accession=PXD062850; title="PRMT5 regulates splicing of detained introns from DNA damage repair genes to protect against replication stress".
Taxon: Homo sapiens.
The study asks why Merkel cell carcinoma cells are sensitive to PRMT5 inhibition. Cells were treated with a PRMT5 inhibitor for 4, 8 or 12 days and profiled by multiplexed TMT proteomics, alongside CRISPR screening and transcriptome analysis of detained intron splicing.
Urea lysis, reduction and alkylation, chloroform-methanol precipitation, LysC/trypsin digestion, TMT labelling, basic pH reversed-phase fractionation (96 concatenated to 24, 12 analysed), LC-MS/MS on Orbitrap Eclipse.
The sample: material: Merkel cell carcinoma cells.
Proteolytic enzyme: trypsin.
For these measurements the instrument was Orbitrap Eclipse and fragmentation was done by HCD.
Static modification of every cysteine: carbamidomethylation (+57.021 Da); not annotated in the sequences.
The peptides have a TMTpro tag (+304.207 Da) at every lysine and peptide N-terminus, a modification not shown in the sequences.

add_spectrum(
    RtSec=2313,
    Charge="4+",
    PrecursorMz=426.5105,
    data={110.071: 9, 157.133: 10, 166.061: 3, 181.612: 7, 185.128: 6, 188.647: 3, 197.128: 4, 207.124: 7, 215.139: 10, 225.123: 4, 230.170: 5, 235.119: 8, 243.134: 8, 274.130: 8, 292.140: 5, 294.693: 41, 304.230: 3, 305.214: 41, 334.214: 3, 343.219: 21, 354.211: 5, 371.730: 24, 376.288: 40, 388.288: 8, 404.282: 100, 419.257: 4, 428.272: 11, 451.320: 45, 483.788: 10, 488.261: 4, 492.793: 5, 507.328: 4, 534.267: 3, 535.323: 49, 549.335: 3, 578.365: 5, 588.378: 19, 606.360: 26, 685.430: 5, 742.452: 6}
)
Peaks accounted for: y1 +K = 451.320; y2 +H = 588.378; y2^2+ = 294.693; y3 +P = 685.430; y3^2+ = 343.219; y4 +G = 742.452; y4^2+ = 371.730; y5^2+ +L = 428.272; y6^2+ +E = 492.793; y7^2+ +L = 549.335; b1 +V = 404.282; b2 +M = 535.323; b3 +A = 606.360; y6-H2O^2+ = 483.788; a1 = 376.288; a2 = 507.328; a3 = 578.365; int AL-CO = 157.133; int AL = 185.128; int PH-CO = 207.124; int LE-CO = 215.139; int LE-H2O = 225.123; int PH = 235.119; int LE = 243.134; int GPH = 292.140; immonium H = 110.071; intact tag = 305.214
Shortlist:
1) VMALELGPHK (0.99)
Theoretical neutral mass: 1702.0097 Da | Precursor mass error: +1.9 ppm | Intensity explained: 90% | Bond coverage: 9 of 9 | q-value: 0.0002 | Protein's organism: Homo sapiens | Stretches of unproven order: none